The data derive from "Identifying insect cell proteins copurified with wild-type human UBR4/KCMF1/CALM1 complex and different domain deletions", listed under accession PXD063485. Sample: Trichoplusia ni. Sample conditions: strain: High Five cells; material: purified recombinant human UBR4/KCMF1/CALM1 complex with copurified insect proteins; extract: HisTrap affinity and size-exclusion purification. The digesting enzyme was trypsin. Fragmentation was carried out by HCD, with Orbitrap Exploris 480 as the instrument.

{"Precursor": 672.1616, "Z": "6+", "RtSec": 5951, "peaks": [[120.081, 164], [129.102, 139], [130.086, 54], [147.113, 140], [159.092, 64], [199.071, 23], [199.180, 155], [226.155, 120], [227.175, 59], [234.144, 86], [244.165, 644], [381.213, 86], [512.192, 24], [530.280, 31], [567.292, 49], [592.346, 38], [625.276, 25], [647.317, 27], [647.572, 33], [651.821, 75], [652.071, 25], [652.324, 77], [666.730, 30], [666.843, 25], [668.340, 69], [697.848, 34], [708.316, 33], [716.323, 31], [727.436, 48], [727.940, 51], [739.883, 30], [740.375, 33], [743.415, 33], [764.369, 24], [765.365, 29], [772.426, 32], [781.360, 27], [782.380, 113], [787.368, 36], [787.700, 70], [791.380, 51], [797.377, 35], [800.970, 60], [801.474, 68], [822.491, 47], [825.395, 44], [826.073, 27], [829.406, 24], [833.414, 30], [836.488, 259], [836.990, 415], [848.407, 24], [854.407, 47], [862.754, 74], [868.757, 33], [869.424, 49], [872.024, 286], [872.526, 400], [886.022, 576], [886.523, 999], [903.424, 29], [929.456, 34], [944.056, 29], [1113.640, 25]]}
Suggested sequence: LLEQC[Carbamidomethyl]QHMERVWGHVFTHTITLSEANQNTWFSK
Confidence: 0.90
PTMs: carbamidomethylation on C5; Chemical formula: C179H267N51O52S2; Calculated mass: 4026.9258 Da; Share of listed intensity explained: 19%; Backbone bonds with an ion: 9 of 32; From protein: Tight junction protein ZO-1-like isoform X1 (LOC113499368, A0A7E5W4N3); Protein positions: 800-832; Protein's organism: Trichoplusia ni; Order not shown by the fragments: E3-T19, I20-T21, L22-Q27
Identified fragments: 147.11 y1, 234.14 y2, 381.21 y3, 567.29 y4, 668.34 y5, 782.38 y6, 227.18 b2, 797.38 b19^3, 868.76 b21^3, 129.10 y1-18, 130.09 y1-17, 764.37 y6-18, 199.18 a2, 120.08 imm F, 159.09 imm W